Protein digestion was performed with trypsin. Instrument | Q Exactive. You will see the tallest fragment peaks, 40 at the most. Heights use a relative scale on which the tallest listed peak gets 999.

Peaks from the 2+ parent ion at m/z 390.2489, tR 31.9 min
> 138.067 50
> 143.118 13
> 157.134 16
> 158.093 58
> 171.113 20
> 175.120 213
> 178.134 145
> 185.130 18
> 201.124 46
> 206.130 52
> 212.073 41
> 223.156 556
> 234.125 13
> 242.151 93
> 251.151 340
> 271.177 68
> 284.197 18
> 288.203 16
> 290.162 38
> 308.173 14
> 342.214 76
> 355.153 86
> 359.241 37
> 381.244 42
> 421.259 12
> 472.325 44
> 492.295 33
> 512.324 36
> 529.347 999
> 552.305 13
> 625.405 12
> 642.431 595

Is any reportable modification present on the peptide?
No modifications to list.

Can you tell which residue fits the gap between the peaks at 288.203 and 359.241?
The match is alanine (A): gap 71.038, residue mass 71.037.

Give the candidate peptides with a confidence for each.
HLGIALR
Est. probability: 99%
Runners-up: none in contention

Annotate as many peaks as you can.
- 143.118: internal LG-CO
- 157.134: internal IA-CO
- 158.093: y1-NH3
- 171.113: internal LG
- 175.120: y1
- 185.130: internal IA
- 223.156: a2
- 242.151: internal GIA
- 251.151: b2
- 271.177: y2-NH3
- 284.197: internal LGI
- 288.203: y2
- 290.162: b3-H2O
- 308.173: b3
- 342.214: y3-NH3
- 359.241: y3
- 381.244: parent-H2O²⁺
- 421.259: b4
- 472.325: y4
- 492.295: b5
- 512.324: y5-NH3
- 529.347: y5
- 625.405: y6-NH3
- 642.431: y6

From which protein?
DUF2853 domain-containing protein (BruAb1_1395, Q57CA8), residues 26 to 32.